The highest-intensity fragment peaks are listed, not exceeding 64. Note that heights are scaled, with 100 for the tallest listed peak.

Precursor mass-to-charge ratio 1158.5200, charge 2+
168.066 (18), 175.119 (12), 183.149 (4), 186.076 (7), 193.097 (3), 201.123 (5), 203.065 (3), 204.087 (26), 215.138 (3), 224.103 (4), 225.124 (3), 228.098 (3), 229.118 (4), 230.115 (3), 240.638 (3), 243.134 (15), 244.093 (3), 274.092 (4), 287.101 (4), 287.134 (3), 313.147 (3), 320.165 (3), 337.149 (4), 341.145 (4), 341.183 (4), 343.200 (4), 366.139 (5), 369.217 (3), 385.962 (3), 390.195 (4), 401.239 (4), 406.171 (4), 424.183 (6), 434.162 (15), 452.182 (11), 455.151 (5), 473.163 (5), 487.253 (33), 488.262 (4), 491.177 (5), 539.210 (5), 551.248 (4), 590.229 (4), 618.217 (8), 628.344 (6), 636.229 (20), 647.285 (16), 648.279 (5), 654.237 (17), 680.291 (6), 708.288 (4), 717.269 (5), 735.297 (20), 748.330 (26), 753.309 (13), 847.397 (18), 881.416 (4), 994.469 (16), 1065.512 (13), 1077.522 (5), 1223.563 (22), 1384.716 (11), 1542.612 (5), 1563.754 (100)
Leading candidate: SDSGSGYVPGSVSAAFVTC(cam)PNEK (confidence 90%)
PTMs: carbamidomethylation on C19
Molecular formula: C98H150N26O37S
Precursor mass error: -5.2 ppm
Intensity explained: 57%
Protein match: Protein CutA (CUTA, O60888)
Protein positions: 57-79
Species: Homo sapiens
Observed mass: 2315.025 Da
Annotated peaks:
168.066 18 ?
175.119 12 ?
183.149 4 ?
186.076 7 ?
193.097 3 ?
201.123 5 internal-VT
203.065 3 b2
204.087 26 ?
215.138 3 ?
224.103 4 ?
225.124 3 ?
228.098 3 ?
229.118 4 ?
230.115 3 internal-SAA
240.638 3 ?
243.134 15 ?
244.093 3 internal-NE
274.092 4 ?
287.101 4 ?
287.134 3 ?
313.147 3 ?
320.165 3 ?
337.149 4 ?
341.145 4 internal-PNE
341.183 4 internal-VPGS
343.200 4 ?
366.139 5 ?
369.217 3 ?
385.962 3 ?
390.195 4 y3
401.239 4 ?
406.171 4 ?
424.183 6 ?
434.162 15 ?
452.182 11 ?
455.151 5 ?
473.163 5 b6-H2O
487.253 33 y4
488.262 4 ?
491.177 5 b6
539.210 5 ?
551.248 4 ?
590.229 4 ?
618.217 8 ?
628.344 6 ?
636.229 20 b7-H2O
647.285 16 y5
648.279 5 ?
654.237 17 b7
680.291 6 ?
708.288 4 ?
717.269 5 ?
735.297 20 b8-H2O
748.330 26 y6
753.309 13 b8
847.397 18 y7
881.416 4 ?
994.469 16 y8
1065.512 13 y9
1077.522 5 ?
1223.563 22 y11
1384.716 11 ?
1542.612 5 ?
1563.754 100 y15

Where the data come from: The sample was sourced from Homo sapiens. Sample conditions: material: colon mucosa biopsy (sigmoid); clinical group: ulcerative colitis (non-inflamed tissue); method: nanoLC C18, Q Exactive Plus, positive DDA, label-free. Fragmentation: HCD.